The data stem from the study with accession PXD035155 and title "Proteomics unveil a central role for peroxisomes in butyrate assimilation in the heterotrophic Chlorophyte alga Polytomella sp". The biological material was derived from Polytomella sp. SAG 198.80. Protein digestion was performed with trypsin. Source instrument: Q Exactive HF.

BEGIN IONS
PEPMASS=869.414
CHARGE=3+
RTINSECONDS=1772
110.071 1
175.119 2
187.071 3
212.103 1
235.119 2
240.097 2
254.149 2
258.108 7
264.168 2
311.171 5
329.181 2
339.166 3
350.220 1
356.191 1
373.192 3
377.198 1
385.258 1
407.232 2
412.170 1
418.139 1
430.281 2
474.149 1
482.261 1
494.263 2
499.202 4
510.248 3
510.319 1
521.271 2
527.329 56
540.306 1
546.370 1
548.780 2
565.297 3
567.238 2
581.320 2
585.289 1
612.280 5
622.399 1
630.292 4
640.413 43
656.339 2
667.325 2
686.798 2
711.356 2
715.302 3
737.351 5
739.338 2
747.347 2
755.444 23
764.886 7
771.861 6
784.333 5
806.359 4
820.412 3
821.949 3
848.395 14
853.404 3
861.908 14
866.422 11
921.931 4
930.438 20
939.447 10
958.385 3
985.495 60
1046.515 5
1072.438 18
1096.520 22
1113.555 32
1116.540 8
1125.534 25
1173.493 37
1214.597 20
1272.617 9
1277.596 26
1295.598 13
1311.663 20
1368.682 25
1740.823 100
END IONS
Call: EGAVC[+57.0215]LVHPTC[+71.0371]GPTQDDDIPGVVR 90%
PTMs: carbamidomethylation on C5 and propionamide on C11 | Calculated mass: 2605.2265 Da | Intensity explained: 81% | Bond coverage: 17 of 23 | Source protein: sulfate adenylyltransferase (PPAR00522_LOCUS951, A0A7S0UMV0) | Location: 262-285
Ion assignments: 175.12 = y1, 430.28 = y4, 527.33 = y5, 264.17 = y5²⁺, 640.41 = y6, 755.44 = y7, 985.50 = y9, 1113.56 = y10, 1214.60 = y11, 1311.66 = y12, 656.34 = y12²⁺, 1368.68 = y13, 771.86 = y14²⁺, 1740.82 = y16, 939.45 = y17²⁺, 1125.53 = y20²⁺, 187.07 = b2, 258.11 = b3, 630.29 = b6, 866.42 = b8, 1295.60 = b12, 747.35 = b14²⁺, 1096.52 = y10-NH3, 861.91 = y16-H2O²⁺, 930.44 = y17-H2O²⁺, 1116.54 = y20-H2O²⁺, 240.10 = b3-H2O, 339.17 = b4-H2O, 499.20 = b5-H2O, 612.28 = b6-H2O, 711.36 = b7-H2O, 848.40 = b8-H2O, 1046.52 = b10-H2O, 1277.60 = b12-H2O, 235.12 = int(HP), 254.15 = int(PGV), 350.22 = int(LVH), 373.19 = int(VC[+57.0215]L), 474.15 = int(QDDD), 510.25 = int(C[+57.0215]LVH), 110.07 = imm H